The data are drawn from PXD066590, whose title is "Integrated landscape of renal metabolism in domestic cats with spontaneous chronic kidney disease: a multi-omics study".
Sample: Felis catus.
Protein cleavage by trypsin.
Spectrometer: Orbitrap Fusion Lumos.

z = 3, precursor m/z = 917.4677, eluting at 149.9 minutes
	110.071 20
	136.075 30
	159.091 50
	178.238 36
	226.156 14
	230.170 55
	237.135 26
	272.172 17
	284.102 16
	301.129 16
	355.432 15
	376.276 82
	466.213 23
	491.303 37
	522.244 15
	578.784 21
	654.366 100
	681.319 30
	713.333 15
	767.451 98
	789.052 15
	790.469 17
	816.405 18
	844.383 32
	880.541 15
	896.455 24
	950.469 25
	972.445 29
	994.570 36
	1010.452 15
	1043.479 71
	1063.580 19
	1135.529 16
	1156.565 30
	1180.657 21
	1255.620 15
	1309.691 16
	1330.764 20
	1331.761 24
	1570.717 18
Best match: VHTVEDYQAIVDAEWNILYDK[+229.1629], high
PTMs: a TMT 6/10/11-plex tag on K21
Backbone bonds with an ion: 15 of 20
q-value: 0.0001
Source protein: T-complex protein 1 subunit eta (CCT7, A0ABI7X8I1)
Precursor neutral mass: 2749.381 Da
Order not shown by the fragments: V1-H2, T3-D6, D12-A13
Ions assigned: 110.07 (Imm-H) | 136.08 (Imm-Y) | 159.09 (Imm-W) | 230.17 (cleaved tag) | 237.14 (b2) | 301.13 (WN internal) | 376.28 (y1) | 491.30 (y2) | 522.24 (b9 2+) | 578.78 (b10 2+) | 654.37 (y3) | 681.32 (b6) | 767.45 (y4) | 844.38 (b7) | 880.54 (y5) | 972.45 (b8) | 994.57 (y6) | 1043.48 (b9) | 1156.57 (b10) | 1180.66 (y7) | 1255.62 (b11) | 1309.69 (y8)